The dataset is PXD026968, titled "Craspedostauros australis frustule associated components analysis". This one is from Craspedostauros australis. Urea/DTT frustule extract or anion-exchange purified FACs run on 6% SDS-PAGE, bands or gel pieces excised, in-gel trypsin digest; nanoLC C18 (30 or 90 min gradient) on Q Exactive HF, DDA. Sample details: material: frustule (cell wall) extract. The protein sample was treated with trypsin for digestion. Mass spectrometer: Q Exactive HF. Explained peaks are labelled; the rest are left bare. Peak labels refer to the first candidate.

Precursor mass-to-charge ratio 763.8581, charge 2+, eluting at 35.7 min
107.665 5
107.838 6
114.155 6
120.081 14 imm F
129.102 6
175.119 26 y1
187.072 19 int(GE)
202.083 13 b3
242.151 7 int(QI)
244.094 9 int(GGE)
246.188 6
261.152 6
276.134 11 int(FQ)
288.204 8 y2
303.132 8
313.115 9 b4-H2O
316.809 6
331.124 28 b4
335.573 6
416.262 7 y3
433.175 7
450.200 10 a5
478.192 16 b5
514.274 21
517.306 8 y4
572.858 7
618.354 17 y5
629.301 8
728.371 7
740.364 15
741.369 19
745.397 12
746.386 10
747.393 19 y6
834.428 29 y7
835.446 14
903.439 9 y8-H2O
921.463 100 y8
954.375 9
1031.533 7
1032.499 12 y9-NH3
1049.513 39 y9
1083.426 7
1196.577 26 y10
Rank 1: SGGEFQSSETTQIR
Confidence in the match: 99%
Mods: none
Elemental formula: C62H99N19O26
Error: +0.5 ppm
Backbone bonds with an ion: 11 of 13
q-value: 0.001
Residues whose order the peaks leave open: S1-G3